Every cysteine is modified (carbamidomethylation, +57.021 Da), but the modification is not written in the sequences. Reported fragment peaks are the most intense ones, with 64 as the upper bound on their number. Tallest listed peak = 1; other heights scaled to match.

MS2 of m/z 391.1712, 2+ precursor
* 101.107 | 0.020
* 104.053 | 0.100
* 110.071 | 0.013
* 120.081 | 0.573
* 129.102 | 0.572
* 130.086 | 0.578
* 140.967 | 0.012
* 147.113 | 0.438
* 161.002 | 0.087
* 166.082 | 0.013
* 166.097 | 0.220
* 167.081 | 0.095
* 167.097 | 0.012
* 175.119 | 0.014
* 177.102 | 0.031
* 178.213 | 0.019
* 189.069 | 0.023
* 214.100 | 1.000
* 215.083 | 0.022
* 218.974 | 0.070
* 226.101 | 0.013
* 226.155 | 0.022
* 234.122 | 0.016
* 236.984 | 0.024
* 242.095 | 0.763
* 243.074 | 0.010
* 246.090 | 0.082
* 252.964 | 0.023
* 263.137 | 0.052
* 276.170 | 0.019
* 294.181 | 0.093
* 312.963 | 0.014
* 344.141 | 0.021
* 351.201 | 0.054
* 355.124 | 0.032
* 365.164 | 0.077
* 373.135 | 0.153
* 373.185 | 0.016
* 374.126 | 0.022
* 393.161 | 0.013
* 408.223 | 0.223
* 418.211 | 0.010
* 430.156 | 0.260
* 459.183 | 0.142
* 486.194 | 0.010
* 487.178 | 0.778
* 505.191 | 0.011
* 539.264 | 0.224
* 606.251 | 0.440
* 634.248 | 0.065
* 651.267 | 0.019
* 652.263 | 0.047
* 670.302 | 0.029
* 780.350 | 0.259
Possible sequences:
#1 [-17.0265]-QMMGGFK (99%)
PTMs: cyclisation to pyroglutamate on the N-terminus
Elemental formula: C34H52N8O9S2
Matched intensity: 38%
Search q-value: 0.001
Observed mass: 780.328 Da
Residues whose order the peaks leave open: none
Ion assignments: {"immonium K": 101.107, "immonium M": 104.053, "immonium F": 120.081, "y1-H2O": 129.102, "y1-NH3": 130.086, "y1": 147.113, "a2": 215.083, "MGG internal": 246.090, "y2-H2O": 276.170, "y2": 294.181, "y3": 351.201, "MGGF internal": 393.161, "y4": 408.223, "y5": 539.264, "y6": 670.302}

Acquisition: Digestion enzyme: trypsin. Mass spectrometer used: Orbitrap Fusion Lumos.